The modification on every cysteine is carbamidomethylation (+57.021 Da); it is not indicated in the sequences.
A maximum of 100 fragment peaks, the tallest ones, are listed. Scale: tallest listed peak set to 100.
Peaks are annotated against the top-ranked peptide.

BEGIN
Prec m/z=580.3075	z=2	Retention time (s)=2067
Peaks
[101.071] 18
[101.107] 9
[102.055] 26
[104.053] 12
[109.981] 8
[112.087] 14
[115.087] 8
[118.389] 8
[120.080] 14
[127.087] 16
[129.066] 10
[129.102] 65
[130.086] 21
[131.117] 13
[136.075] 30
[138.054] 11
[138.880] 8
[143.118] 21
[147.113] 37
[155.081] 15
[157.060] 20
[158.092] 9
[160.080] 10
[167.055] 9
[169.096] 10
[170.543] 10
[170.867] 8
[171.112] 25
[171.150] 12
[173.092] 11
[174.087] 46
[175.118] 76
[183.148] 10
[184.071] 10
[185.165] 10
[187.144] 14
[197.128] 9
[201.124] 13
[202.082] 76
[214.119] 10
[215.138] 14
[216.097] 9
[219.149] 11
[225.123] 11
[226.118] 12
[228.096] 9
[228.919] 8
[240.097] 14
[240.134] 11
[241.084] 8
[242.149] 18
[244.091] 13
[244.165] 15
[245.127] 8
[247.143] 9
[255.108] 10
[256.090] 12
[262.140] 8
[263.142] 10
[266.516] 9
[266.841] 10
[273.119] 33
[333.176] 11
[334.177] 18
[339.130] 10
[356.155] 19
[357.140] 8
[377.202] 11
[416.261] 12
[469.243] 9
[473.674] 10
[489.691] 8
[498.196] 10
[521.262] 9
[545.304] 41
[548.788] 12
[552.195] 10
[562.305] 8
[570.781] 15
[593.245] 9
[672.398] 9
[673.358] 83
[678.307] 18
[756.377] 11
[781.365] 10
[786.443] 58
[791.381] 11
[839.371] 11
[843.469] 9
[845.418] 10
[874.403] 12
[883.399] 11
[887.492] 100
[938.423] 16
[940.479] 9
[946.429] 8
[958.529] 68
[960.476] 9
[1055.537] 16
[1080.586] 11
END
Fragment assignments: {"y1": 175.12, "y3": 416.26, "y4": 545.30, "y5": 673.36, "y6": 786.44, "y7": 887.49, "y8": 958.53, "b2": 202.08, "b3": 273.12, "y1-NH3": 158.09, "b2-H2O": 184.07, "b3-H2O": 255.11, "b3-NH3": 256.09, "b4-H2O": 356.16, "b4-NH3": 357.14, "b5-H2O": 469.24, "a2": 174.09, "a3": 245.13, "imm. Q": 101.07, "imm. E": 102.06, "imm. R-NH3": 112.09}
Rank 1: NSATLQEQIR - 0.99
Formula: C47H82N16O18 | Monoisotopic mass: 1158.5993 Da | Matched intensity: 42% | Bond coverage: 7 of 9 | Neutral mass: 1158.600 Da

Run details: Sampled organism(s): Marchantia polymorpha. Conditions of this sample: run type: fraction series; material: thallus with rhizoids; pooled conditions: Tak-1, Tak-2, Mpfer-1, Mpmri-1; extract: strong cation exchange fractionation; fraction: SCX fraction 5. Cleaved with trypsin. MS instrument: Q Exactive Plus | fragmentation: HCD.